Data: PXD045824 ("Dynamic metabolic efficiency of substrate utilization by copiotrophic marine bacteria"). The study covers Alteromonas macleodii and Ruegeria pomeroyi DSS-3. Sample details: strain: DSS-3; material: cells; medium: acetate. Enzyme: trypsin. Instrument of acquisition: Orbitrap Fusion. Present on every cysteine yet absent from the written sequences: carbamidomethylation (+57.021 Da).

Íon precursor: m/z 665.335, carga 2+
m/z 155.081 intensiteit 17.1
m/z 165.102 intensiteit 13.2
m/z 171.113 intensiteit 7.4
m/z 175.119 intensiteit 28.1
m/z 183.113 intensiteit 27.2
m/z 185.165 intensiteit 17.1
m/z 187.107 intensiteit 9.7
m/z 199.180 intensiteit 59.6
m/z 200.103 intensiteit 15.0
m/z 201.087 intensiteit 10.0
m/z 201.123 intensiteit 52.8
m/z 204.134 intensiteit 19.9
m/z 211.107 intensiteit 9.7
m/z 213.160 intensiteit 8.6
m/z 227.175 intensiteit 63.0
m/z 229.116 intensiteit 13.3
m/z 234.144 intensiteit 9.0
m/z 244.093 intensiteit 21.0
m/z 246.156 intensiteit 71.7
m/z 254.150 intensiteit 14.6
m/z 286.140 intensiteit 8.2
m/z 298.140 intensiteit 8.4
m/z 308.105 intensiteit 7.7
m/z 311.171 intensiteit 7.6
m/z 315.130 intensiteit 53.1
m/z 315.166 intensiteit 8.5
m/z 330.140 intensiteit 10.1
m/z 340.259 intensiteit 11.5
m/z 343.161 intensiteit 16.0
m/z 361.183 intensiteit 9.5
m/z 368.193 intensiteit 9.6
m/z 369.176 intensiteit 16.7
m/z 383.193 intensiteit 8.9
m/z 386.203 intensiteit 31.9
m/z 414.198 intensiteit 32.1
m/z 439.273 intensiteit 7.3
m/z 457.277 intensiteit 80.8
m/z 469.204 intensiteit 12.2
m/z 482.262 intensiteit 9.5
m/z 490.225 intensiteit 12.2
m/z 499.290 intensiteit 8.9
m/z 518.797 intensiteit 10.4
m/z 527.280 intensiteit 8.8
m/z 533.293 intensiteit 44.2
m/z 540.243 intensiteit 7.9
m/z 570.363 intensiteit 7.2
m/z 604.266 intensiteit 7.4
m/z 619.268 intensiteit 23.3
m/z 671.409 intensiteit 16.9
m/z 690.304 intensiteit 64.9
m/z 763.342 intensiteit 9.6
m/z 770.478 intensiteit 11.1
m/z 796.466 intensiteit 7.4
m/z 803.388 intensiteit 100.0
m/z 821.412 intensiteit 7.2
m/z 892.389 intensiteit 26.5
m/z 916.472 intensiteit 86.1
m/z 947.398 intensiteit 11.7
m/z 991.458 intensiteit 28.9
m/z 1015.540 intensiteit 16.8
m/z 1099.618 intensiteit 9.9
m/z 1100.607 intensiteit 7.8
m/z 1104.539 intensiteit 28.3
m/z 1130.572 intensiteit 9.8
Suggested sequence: AGADVILAEEDAR, probability 99%
PTMs: none
Chemical formula: C55H92N16O22
Share of listed intensity explained: 44%
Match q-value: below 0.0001
Protein match: Sarcosine oxidase, alpha subunit family (SPO1746, Q5LSM1)
Position in protein: 187-199
Protein's organism: Ruegeria pomeroyi
Measured neutral mass: 1328.655 Da
What each peak is:
- 175.119: y1
- 246.156: y2
- 361.183: y3
- 490.225: y4
- 619.268: y5
- 690.304: y6
- 803.388: y7
- 916.472: y8
- 1015.540: y9
- 1130.572: y10
- 200.103: b3
- 315.130: b4
- 414.198: b5
- 527.280: b6
- 386.203: a5
- 499.290: a6
- 244.093: internal-GAD
- 286.140: internal-ADV
- 343.161: internal-GADV
Likely co-fragmented peptide: EVSGGGAVTLPGVGK (2+), giving y2 204.134, b2 229.116, y5 457.277, y6 570.363, y7 671.409, y8 770.478